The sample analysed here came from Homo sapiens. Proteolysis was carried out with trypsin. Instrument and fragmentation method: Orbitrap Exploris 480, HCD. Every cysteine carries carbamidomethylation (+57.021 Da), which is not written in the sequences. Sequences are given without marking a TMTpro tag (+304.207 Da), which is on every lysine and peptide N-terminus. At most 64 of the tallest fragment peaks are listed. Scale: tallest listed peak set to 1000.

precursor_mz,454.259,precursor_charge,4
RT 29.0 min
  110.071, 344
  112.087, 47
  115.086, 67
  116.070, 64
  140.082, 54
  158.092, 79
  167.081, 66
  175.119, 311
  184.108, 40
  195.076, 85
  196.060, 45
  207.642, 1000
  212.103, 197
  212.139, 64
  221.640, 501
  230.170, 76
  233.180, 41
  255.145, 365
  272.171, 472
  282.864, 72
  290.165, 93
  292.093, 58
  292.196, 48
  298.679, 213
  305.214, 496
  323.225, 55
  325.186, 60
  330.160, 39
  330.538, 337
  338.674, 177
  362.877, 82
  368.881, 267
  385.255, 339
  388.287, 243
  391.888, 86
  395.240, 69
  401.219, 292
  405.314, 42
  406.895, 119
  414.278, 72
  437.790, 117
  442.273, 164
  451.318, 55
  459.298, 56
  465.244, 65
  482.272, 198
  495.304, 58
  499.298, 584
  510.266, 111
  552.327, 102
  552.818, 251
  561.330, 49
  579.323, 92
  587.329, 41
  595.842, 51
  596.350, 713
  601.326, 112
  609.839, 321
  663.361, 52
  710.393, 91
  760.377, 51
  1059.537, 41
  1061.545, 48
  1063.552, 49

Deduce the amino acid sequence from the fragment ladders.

Precursor m/z = 454.259, charge = 4+, neutral mass = 1813.007 Da.

y series, reading in from the C-terminus, initial value water plus a proton (19.018):
y1 175.119: +156.101 = R
y2 272.171: +97.052 = P
y3 385.255: +113.084 = L/I
y4 499.298: +114.043 = N
y5 596.350: +97.052 = P
y6 710.393: +114.043 = N
How far from the last y ion to MH+? 1103.62 = residues not identified by this step

Sequence with mass gaps: [1103.62]NPNLPR. Any L could be I.

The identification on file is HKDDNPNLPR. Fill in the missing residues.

[+304.2071]-HK[+304.2071]DD weighs 1103.622, for the gap of 1103.62.
Whole peptide: calculated 1813.009 Da, measured 1813.007.

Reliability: secure, 99%
What each peak is: 110.071 [immonium H], 112.087 [immonium R-NH3], 158.092 [y1-NH3], 175.119 [y1], 184.108 [internal NP-CO], 212.103 [internal NP], 221.640 [b1++], 255.145 [y2-NH3], 272.171 [y2], 290.165 [y5-NH3++], 292.196 [b2+++], 298.679 [y5++], 305.214 [intact tag], 325.186 [internal PNL], 330.538 [b3+++], 368.881 [b4+++], 385.255 [y3], 406.895 [b5+++], 414.278 [a1], 437.790 [b2++], 442.273 [b1], 482.272 [y4-NH3], 495.304 [b3++], 499.298 [y4], 552.818 [b4++], 579.323 [y5-NH3], 596.350 [y5], 601.326 [b5-NH3++], 609.839 [b5++], 663.361 [internal KDD], 710.393 [y6]